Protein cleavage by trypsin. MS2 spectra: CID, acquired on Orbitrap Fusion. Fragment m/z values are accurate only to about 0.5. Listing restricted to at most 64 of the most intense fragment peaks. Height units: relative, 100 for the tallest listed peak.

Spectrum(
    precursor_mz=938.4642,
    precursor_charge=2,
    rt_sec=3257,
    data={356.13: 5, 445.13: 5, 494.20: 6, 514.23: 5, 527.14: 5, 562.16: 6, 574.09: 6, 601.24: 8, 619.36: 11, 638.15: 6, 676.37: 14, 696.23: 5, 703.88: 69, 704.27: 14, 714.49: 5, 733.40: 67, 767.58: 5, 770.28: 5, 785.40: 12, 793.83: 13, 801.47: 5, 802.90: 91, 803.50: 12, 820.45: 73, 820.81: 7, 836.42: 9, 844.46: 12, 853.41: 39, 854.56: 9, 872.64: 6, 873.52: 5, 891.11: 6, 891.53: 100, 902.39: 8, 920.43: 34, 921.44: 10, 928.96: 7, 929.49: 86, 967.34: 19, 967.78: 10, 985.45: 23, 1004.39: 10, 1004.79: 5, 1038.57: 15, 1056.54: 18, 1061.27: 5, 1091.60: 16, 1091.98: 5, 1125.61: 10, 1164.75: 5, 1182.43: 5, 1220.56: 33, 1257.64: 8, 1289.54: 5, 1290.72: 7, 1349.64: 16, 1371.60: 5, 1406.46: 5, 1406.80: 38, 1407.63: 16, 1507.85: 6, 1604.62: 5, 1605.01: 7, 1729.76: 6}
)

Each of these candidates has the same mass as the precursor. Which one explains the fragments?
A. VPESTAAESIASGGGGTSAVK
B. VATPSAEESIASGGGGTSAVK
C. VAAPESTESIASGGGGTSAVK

B - VATPSAEESIASGGGGTSAVK.

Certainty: 99%
Labelled peaks:
619.36: y7
676.37: y8
733.40: y9
785.40: b8
793.83: y18-H2O++
802.90: y18++
820.45: y10
844.46: a9
853.41: y19++
891.53: y11
929.49: parent-H2O++
967.34: b10-H2O
985.45: b10
1004.39: y12
1038.57: b11-H2O
1056.54: b11
1091.60: y13
1125.61: b12-H2O
1182.43: b13-H2O
1220.56: y14
1257.64: b14
1349.64: y15
1371.60: b16
1507.85: y17
1729.76: b20